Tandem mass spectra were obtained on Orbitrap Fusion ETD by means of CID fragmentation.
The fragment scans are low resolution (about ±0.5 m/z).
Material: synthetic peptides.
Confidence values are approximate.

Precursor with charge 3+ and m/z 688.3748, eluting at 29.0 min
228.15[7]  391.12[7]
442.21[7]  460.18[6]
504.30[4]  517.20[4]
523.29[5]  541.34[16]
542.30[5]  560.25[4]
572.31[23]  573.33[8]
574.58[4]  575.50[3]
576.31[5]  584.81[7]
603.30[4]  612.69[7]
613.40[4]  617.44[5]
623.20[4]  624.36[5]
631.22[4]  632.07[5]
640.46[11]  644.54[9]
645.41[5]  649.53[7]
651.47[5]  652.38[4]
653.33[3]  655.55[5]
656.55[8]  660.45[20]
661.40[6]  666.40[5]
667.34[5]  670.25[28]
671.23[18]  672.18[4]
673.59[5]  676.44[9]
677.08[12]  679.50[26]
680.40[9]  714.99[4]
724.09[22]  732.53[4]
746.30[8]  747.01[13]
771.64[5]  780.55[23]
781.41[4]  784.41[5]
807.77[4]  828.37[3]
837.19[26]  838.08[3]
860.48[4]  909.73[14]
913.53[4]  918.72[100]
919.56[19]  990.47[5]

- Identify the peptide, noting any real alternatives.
  1. VQYLISAHHTEVLPTAQR | 0.99

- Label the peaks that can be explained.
  b2 (228.15), b3 (391.12), b4 (504.30), y5 (572.31), y5+i (573.33), b5 (617.44), b11²⁺ (640.46), y6-H2O (667.34), a6 (676.44), y13²⁺ (724.09), y14²⁺ (780.55), y7 (784.41), y15²⁺ (837.19), y16-H2O²⁺ (909.73), y8 (913.53), y16²⁺ (918.72)